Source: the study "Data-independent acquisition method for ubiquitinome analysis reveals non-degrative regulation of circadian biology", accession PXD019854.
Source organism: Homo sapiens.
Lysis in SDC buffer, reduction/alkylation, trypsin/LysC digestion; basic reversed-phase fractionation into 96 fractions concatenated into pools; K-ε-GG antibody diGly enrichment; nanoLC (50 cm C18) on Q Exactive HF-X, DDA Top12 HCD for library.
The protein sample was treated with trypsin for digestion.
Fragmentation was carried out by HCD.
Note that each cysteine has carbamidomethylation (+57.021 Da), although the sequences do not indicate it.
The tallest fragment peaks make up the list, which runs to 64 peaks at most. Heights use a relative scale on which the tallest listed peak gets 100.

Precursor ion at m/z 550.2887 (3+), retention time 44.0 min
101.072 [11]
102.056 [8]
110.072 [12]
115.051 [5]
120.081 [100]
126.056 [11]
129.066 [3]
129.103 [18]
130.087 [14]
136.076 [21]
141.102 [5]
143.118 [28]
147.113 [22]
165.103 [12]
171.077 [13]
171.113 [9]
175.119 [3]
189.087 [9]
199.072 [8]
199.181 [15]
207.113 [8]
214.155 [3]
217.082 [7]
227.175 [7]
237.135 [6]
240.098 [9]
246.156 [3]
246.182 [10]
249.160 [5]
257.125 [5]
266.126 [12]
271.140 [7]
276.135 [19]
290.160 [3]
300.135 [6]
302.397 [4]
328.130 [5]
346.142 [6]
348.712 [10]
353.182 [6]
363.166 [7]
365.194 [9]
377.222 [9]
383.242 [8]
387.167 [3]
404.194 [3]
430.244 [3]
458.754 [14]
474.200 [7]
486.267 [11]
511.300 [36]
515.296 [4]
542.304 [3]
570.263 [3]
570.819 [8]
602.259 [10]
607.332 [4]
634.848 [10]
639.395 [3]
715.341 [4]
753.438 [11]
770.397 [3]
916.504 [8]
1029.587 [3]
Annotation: 147.11 = y1 +K, 246.18 = y2 +V, 383.24 = y3 +H, 511.30 = y5 +GA, 753.44 = y6 +K(gg), 377.22 = y6^2, 916.50 = y7 +Y, 458.75 = y7^2, 1029.59 = y8 +L, 515.30 = y8^2, 217.08 = b2 +ES, 129.10 = y1-H2O, 130.09 = y1-NH3, 634.85 = y10-NH3^2, 199.07 = b2-H2O, 346.14 = b3-H2O, 474.20 = b4-H2O, 602.26 = b5-H2O, 715.34 = b6-H2O, 102.06 = a1, 189.09 = a2, 129.07 = internal GA, 237.14 = internal HV, 257.13 = internal QQ, 266.13 = internal GAH, 276.14 = internal FQ, 363.17 = internal SFQ, 365.19 = internal GAHV, 404.19 = internal FQQ, 101.07 = immonium Q, 110.07 = immonium H, 120.08 = immonium F, 136.08 = immonium Y
Suggested sequence: ESFQQLYK(gg)GAHVK
ID confidence: 99%
PTMs: a diglycine remnant of ubiquitin on K8; Chemical formula: C74H113N21O22; Theoretical neutral mass: 1647.8369 Da; Bonds covered: 8 of 12; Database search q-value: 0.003; Observed mass: 1647.844 Da; Stretches of unproven order: E1-S2, F3-Q5, G9-A10